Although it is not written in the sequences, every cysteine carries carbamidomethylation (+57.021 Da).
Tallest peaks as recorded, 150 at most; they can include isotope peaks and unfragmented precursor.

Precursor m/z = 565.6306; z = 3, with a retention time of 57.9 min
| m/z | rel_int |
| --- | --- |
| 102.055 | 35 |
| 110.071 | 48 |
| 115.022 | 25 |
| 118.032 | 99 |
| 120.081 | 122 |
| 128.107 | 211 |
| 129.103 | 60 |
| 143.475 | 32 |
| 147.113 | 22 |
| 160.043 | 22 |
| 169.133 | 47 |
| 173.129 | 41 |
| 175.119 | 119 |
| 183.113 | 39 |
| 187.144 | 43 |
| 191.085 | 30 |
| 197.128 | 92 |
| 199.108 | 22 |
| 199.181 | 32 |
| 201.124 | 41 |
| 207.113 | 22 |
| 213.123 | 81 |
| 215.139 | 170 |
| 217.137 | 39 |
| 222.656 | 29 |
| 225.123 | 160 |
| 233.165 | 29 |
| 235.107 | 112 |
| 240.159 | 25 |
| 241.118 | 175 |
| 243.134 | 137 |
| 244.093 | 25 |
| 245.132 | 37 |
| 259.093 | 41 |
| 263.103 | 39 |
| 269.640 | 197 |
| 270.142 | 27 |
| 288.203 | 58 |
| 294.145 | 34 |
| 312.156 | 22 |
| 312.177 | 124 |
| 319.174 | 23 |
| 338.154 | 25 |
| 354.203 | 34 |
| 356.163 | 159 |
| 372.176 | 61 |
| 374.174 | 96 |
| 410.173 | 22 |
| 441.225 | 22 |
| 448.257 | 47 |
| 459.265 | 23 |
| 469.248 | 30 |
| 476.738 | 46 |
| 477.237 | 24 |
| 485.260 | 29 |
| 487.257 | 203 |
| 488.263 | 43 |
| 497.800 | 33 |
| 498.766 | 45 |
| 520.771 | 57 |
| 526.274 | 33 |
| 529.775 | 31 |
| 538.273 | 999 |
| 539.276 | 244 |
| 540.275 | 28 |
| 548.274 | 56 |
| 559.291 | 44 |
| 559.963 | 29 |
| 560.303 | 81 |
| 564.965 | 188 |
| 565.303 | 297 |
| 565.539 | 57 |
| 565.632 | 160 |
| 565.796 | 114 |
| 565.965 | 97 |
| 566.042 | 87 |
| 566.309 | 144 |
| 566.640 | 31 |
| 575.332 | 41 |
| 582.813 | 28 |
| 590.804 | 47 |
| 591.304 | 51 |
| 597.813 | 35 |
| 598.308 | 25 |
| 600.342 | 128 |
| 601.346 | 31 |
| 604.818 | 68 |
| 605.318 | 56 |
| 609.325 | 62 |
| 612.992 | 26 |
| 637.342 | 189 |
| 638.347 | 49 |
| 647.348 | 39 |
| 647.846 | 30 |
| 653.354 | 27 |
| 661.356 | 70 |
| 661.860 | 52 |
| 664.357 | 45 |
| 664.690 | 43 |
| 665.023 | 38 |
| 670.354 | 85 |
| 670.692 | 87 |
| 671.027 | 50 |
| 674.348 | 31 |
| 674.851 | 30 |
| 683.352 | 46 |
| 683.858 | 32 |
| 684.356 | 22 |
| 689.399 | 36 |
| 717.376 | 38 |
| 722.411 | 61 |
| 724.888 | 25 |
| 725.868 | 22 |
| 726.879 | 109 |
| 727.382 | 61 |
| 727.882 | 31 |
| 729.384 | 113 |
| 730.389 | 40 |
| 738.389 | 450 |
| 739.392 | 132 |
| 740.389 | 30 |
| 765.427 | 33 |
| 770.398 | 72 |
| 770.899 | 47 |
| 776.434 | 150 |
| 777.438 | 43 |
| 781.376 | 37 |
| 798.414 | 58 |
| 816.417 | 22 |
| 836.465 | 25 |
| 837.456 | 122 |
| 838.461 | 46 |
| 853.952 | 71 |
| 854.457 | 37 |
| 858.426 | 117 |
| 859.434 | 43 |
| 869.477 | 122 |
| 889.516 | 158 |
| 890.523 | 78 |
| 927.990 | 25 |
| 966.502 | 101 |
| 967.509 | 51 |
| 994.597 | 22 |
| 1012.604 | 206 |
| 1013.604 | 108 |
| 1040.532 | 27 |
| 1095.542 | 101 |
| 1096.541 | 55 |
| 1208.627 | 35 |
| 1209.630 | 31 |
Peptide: (ac)-LSMIIEEVTVPEHR, probable
Formula: C74H123N19O24S; Mass error: -0.6 ppm; Bond coverage: 13 of 13; From protein: Condensin complex subunit capg-1 (capg-1, G5EFJ4); Protein's organism: Caenorhabditis elegans
Assigned peaks:
| m/z | ion |
|---|---|
| 175.119 | y1 |
| 312.177 | y2 |
| 441.225 | y3 |
| 538.273 | y4 |
| 269.640 | y4(2+) |
| 637.342 | y5 |
| 319.174 | y5(2+) |
| 738.389 | y6 |
| 837.456 | y7 |
| 966.502 | y8 |
| 1095.542 | y9 |
| 548.274 | y9(2+) |
| 1208.627 | y10 |
| 604.818 | y10(2+) |
| 661.356 | y11(2+) |
| 726.879 | y12(2+) |
| 770.398 | y13(2+) |
| 243.134 | b2 |
| 374.174 | b3 |
| 487.257 | b4 |
| 600.342 | b5 |
| 729.384 | b6 |
| 858.426 | b7 |
| 225.123 | b2-H2O |
| 356.163 | b3-H2O |
| 469.248 | b4-H2O |
| 1040.532 | b9-H2O |
| 128.107 | a1 |
| 215.139 | a2 |
| 459.265 | a4 |
| 565.632 | prec(3+) |
| 169.133 | int. VP-CO |
| 173.129 | int. VT-CO |
| 183.113 | int. VT-H2O |
| 197.128 | int. VP |
| 201.124 | int. VT |
| 217.137 | int. MI-CO |
| 245.132 | int. MI |
| 259.093 | int. EE |
| 372.176 | int. IEE |
| 485.260 | int. IIEE |
| 102.055 | immonium E |
| 110.071 | immonium H |
| 270.142 | y4(2+) isotope |
| 488.263 | b4 isotope |
| 539.276 | y4 isotope |
| 540.275 | y4 2nd isotope |
| 565.965 | prec(3+) isotope |
| 601.346 | b5 isotope |
| 605.318 | y10(2+) isotope |
| 638.347 | y5 isotope |
| 661.860 | y11(2+) isotope |
| 727.382 | y12(2+) isotope |
| 727.882 | y12(2+) 2nd isotope |
| 730.389 | b6 isotope |
| 739.392 | y6 isotope |
| 740.389 | y6 2nd isotope |
| 770.899 | y13(2+) isotope |
| 838.461 | y7 isotope |
| 859.434 | b7 isotope |
| 967.509 | y8 isotope |
| 1096.541 | y9 isotope |
| 1209.630 | y10 isotope |

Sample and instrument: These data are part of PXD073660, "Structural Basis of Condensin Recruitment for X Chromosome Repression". The sample originates from Caenorhabditis elegans. The study asks how the C. elegans dosage compensation condensin IDC is recruited to the X chromosomes and identifies SDC-3 as an adaptor binding the DPY-27 elbow. Purified recombinant condensin IDC subcomplexes and SDC-3 fragments were cross-linked with BS3 and analysed by cross-linking mass spectrometry to support cryo-EM structural modelling. The sample: treatment: BS3 cross-linking; dose: 0.5 mM BS3; extract: in-gel trypsin digest of cross-linked bands. Protease for the digest: trypsin. The instrument was Orbitrap Ascend.